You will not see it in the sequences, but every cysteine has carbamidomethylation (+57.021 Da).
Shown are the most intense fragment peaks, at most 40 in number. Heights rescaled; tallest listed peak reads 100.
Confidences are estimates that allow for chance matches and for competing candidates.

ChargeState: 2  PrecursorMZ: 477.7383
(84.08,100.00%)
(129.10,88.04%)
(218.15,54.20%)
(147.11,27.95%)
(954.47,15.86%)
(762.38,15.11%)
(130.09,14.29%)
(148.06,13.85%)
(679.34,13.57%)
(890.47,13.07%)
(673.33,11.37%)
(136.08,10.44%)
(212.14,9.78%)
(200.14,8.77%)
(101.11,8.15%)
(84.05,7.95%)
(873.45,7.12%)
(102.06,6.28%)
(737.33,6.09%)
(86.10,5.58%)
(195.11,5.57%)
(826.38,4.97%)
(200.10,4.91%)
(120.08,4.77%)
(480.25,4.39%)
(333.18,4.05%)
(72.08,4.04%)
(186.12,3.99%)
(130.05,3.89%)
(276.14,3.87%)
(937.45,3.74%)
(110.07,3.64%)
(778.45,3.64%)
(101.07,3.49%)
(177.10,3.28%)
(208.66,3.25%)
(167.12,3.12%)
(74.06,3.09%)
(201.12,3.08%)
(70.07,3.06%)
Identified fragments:
| m/z | ion |
|---|---|
| 147.11 | y1 |
| 218.15 | y2 |
| 333.18 | y3 |
| 480.25 | y4 |
| 679.34 | y6 |
| 826.38 | y7 |
| 276.14 | b2 |
| 737.33 | b6 |
| 129.10 | y1-H2O |
| 130.09 | y1-NH3 |
| 200.14 | y2-H2O |
| 201.12 | y2-NH3 |
| 762.38 | y7-CH4SO |
| 212.14 | b2-CH4SO |
| 673.33 | b6-CH4SO |
| 101.11 | a1 |
| 954.47 | parent |
| 84.05 | imm(Q-NH3) |
| 84.08 | imm(K-NH3) |
| 101.07 | imm(Q) |
| 120.08 | imm(F) |
Top hit: KM(+15.99)AQFDAK
Confidence: 0.99
Chemical formula: C41H67N11O13S
Intensity explained: 80%
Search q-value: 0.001
Organism: Homo sapiens

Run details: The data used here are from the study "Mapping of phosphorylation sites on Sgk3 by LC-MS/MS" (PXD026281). Taxon: Homo sapiens. Cleavage enzyme: Glu-C. Which instrument? Q Exactive. Fragment peaks have been charge-reduced to 1+ wherever their charge could be determined.